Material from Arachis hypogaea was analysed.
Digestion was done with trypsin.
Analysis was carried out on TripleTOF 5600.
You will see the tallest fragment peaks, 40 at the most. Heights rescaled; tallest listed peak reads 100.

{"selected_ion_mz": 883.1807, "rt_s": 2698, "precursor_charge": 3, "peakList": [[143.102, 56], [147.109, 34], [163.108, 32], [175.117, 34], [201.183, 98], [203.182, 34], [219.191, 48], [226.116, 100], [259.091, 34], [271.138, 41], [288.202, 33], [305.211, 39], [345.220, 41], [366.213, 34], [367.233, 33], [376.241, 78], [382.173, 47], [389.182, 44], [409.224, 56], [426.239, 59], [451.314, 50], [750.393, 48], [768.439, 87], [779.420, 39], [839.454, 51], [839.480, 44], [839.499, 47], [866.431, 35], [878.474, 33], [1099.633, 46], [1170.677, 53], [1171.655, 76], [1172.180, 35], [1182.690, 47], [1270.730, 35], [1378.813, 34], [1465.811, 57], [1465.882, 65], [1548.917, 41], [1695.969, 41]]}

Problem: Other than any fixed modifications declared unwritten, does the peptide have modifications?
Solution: Yes, the peptide bears an iTRAQ 8-plex tag on the N-terminus and an iTRAQ 8-plex tag on K6.

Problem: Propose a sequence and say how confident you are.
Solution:
- (itraq8)-ASGTEK(itraq8)PVVAFIAGLTAPPGR - secure

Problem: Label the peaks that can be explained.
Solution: y1 at 175.117, tag ion at 305.211, int. PVVA at 367.233, y4-NH3 at 409.224, y4 at 426.239, b5 at 750.393, y8 at 768.439, y9 at 839.480, b11-H2O 2+ at 839.499, y11 at 1099.633, y12 at 1170.677, b6 at 1182.690, b8 at 1378.813, b10 at 1548.917, b11 at 1695.969

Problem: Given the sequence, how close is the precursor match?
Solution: Calculation gives m/z 883.1846, hence an error of -4.4 ppm.

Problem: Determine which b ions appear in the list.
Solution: b5, b6, b8, b10 and b11.

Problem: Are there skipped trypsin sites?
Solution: There are none.